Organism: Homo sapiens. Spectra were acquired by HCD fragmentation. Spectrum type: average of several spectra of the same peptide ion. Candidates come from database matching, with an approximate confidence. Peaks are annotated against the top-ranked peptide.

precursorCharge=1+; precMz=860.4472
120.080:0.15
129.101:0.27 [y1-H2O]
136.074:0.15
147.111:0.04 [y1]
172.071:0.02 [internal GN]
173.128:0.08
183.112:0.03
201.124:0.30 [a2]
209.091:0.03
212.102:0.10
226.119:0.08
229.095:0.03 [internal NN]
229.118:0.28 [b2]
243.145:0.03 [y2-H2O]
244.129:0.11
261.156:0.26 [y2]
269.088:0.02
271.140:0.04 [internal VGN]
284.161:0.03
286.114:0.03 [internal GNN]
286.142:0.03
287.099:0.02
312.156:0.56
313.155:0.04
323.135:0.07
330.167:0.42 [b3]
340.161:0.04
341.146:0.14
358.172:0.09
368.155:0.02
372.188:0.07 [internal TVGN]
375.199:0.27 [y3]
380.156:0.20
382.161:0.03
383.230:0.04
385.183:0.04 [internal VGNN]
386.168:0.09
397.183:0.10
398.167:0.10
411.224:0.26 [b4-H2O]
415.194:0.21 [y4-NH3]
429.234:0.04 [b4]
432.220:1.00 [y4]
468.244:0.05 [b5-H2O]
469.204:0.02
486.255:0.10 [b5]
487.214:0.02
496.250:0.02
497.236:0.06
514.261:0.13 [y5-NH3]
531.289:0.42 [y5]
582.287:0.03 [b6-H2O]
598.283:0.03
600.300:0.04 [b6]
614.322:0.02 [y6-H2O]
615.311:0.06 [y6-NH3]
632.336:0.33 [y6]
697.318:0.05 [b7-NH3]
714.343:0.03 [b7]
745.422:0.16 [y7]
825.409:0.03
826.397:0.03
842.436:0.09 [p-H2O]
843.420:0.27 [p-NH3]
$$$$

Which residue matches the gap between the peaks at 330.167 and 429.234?
Gap 99.067: valine (V), residue mass 99.068.

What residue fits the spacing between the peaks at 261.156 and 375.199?
It works out to 114.043, which fits asparagine (N) (residue mass 114.043).

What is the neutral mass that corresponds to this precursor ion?
(m/z − 1.00728) × 1 = 859.440 Da.

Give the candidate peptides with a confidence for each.
DLTVGNNK
Probability correct: 99%

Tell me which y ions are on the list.
y1, y2, y3, y4, y5, y6 and y7.